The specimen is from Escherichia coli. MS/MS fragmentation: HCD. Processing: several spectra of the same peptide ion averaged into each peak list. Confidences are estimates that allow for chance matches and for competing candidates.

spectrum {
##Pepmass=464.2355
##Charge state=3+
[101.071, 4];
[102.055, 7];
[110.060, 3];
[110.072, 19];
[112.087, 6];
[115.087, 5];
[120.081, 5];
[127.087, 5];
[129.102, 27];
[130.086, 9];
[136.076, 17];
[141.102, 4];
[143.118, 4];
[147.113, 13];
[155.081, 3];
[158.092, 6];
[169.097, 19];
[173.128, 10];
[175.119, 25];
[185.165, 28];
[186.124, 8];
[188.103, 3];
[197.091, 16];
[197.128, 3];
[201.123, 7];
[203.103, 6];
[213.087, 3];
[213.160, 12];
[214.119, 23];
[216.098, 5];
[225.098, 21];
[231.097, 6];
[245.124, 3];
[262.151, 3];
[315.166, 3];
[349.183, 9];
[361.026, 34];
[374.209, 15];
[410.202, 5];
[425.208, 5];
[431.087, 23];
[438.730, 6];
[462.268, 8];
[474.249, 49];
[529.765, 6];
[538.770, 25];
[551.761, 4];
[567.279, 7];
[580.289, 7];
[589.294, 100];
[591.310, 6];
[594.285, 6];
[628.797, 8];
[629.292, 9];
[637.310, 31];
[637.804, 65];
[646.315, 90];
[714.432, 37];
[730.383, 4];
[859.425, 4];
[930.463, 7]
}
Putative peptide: VNTEAERELSSR
P(correct): 0.99
Modified residues: none | Theoretical neutral mass: 1389.6848 Da | Explained intensity: 63% | Bond coverage: 11 of 11 | Protein's organism: Escherichia coli
Fragment ions: 175.119 y1 | 262.151 y2 | 349.183 y3 | 462.268 y4 | 591.310 y5 | 374.209 y6++ | 438.730 y7++ | 474.249 y8++ | 538.770 y9++ | 589.294 y10++ | 646.315 y11++ | 214.119 b2 | 315.166 b3 | 158.092 y1-NH3 | 245.124 y2-NH3 | 730.383 y6-NH3 | 859.425 y7-NH3 | 930.463 y8-NH3 | 529.765 y9-H2O++ | 580.289 y10-H2O++ | 637.310 y11-H2O++ | 637.804 y11-NH3++ | 197.091 b2-NH3 | 186.124 a2 | 173.128 int LS-CO | 188.103 int NT-CO | 201.123 int LS | 203.103 int TE-CO | 213.087 int TE-H2O | 216.098 int NT | 231.097 int TE | 102.055 E immonium | 112.087 R-NH3 immonium